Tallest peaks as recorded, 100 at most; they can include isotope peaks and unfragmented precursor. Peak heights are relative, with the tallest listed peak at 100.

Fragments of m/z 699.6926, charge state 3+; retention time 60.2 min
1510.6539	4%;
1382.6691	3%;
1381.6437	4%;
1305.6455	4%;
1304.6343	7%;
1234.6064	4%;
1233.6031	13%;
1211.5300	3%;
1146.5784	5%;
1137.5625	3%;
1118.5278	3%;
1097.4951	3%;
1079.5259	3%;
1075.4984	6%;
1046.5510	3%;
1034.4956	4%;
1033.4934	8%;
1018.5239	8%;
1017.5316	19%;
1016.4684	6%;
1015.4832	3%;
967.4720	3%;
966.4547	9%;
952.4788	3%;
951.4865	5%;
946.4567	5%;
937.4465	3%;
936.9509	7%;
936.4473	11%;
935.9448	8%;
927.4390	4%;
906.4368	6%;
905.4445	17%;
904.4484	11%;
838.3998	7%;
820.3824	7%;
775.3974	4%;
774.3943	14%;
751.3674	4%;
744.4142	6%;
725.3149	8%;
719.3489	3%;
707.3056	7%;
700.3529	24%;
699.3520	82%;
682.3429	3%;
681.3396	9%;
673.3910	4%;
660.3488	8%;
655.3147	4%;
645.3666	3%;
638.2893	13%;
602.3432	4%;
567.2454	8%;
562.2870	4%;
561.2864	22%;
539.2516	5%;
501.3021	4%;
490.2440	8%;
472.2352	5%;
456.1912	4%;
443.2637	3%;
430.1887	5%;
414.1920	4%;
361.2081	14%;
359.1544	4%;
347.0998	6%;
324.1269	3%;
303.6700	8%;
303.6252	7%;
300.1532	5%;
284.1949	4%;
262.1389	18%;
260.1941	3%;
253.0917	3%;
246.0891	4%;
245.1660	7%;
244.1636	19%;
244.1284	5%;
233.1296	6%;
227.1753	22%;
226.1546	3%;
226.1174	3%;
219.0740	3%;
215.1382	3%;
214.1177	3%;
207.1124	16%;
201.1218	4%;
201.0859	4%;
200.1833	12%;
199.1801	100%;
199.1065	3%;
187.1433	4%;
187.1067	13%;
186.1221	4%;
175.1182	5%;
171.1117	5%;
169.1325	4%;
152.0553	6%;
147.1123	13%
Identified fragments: [(147.11, "y1"), (262.14, "y2"), (361.21, "y3"), (490.24, "y4"), (561.29, "y5"), (660.35, "y6"), (774.39, "y7"), (905.44, "y8"), (1033.49, "y9"), (1146.58, "y10"), (1233.60, "y11"), (1304.63, "y12"), (935.94, "y17²⁺"), (227.18, "b2"), (284.19, "b3"), (951.49, "b9"), (719.35, "b13²⁺"), (244.13, "y2-H2O"), (472.24, "y4-H2O"), (1015.48, "y9-H2O"), (1016.47, "y9-NH3"), (927.44, "y17-NH3²⁺"), (1046.55, "b10-H2O"), (967.47, "b18-NH3²⁺"), (199.18, "a2"), (171.11, "int. IG"), (186.12, "int. NV-CO"), (201.09, "int. AE"), (201.12, "int. SI"), (214.12, "int. NV"), (246.09, "int. MN"), (253.09, "int. DH"), (300.15, "int. VAE"), (324.13, "int. DHA"), (430.19, "int. GAK[Carboxymethyl]D"), (200.18, "a2 isotope"), (562.29, "y5 isotope"), (775.40, "y7 isotope"), (936.45, "y17²⁺ isotope"), (936.95, "y17²⁺ 2nd isotope"), (937.45, "y17²⁺ 3rd isotope"), (1034.50, "y9 isotope"), (1234.61, "y11 isotope"), (1305.65, "y12 isotope")]
Likeliest peptide: IIGAK[Carboxymethyl]DHASIQMNVAEVDK, probability 70%
Neutral mass: 2096.056 Da

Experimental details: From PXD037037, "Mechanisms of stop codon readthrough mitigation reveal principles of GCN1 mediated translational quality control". The study covers Caenorhabditis elegans and Homo sapiens. Proteolytic enzyme: trypsin. Fragmentation was carried out by HCD, with Q Exactive HF as the instrument.